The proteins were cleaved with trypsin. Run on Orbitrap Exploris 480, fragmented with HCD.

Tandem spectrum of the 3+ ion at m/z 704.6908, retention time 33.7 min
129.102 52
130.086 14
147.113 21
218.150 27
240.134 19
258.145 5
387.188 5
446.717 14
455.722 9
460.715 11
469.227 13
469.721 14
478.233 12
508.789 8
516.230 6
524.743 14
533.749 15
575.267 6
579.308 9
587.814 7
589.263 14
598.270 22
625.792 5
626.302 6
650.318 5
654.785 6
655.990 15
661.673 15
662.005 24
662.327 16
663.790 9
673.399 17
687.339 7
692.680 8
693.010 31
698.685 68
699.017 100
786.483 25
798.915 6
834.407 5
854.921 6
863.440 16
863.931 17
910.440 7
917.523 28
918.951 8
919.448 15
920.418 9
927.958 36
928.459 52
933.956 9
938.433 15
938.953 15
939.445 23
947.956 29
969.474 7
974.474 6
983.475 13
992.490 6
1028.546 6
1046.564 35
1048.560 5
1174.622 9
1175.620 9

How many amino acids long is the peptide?
Length: 17 residues.

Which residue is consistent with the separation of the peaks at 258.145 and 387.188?
Observed 129.043, residue mass 129.043, matched to glutamate (E).

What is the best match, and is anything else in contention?
EKEEREHQEMLARVEAK 99%

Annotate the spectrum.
[(129.102, "y1-H2O"), (130.086, "y1-NH3"), (147.113, "y1"), (218.150, "y2"), (240.134, "b2-H2O"), (258.145, "b2"), (387.188, "b3"), (460.715, "b7-H2O 2+"), (469.721, "b7 2+"), (516.230, "b4"), (524.743, "b8-H2O 2+"), (533.749, "b8 2+"), (579.308, "y10-NH3 2+"), (587.814, "y10 2+"), (589.263, "b9-H2O 2+"), (598.270, "b9 2+"), (654.785, "b10-H2O 2+"), (661.673, "y16 3+"), (662.005, "y16 3+ isotope"), (663.790, "b10 2+"), (673.399, "y6"), (698.685, "p-H2O 3+"), (699.017, "p-NH3 3+"), (786.483, "y7"), (798.915, "y13 2+"), (854.921, "y14-NH3 2+"), (863.440, "y14 2+"), (910.440, "a7"), (917.523, "y8"), (918.951, "y15-H2O 2+"), (919.448, "y15-NH3 2+"), (920.418, "b7-H2O"), (927.958, "y15 2+"), (928.459, "y15 2+ isotope"), (938.433, "b7"), (938.953, "b15-H2O 2+"), (939.445, "b15-NH3 2+"), (947.956, "b15 2+"), (974.474, "b16-H2O 2+"), (983.475, "b16 2+"), (1028.546, "y9-H2O"), (1046.564, "y9"), (1174.622, "y10"), (1175.620, "y10 isotope")]